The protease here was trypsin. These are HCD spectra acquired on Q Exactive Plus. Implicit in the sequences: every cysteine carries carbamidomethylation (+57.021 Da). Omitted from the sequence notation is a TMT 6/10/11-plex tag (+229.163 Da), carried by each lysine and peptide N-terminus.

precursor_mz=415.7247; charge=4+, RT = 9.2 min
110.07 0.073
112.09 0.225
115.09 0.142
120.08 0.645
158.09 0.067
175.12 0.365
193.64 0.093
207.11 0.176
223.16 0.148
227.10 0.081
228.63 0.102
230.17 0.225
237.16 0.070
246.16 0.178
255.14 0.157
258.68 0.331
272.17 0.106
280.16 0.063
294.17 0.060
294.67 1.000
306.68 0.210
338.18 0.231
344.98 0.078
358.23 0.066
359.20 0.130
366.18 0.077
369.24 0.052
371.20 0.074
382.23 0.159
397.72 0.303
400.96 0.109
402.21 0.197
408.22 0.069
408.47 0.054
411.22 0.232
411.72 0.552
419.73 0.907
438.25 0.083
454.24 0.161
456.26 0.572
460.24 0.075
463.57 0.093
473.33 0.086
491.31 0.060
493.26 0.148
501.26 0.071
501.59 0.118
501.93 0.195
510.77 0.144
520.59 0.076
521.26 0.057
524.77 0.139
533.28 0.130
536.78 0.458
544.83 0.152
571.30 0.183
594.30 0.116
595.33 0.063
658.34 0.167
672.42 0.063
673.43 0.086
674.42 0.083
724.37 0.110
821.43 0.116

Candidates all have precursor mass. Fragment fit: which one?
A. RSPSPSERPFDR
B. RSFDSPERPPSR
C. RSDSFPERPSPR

Answer: C
Match counts for b and y ions: 4 for A, 15 for B and 20 for C.

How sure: confident
Fragment matches:
b3++	294.67
y7++	419.73
immonium F	120.08
y4	456.26
b5++	411.72
y9++	536.78
y1	175.12
precursor-H2O++++	411.22
b4++	338.18
immonium R-NH3	112.09
intact tag	230.17
y5++	306.68
b8+++	402.21
b3-NH3	571.30
b4-NH3	658.34
y2-NH3	255.14
y8++	493.26
b7++	524.77
y3	359.20
y7-NH3	821.43
y6-NH3	724.37
y2	272.17
y4++	228.63
b10+++	463.57
b1++	193.64
y4-H2O	438.25
internal PE	227.10
b6++	460.24
y6++	371.20
b2++	237.16
y1-NH3	158.09
y5-NH3	595.33
y7+++	280.16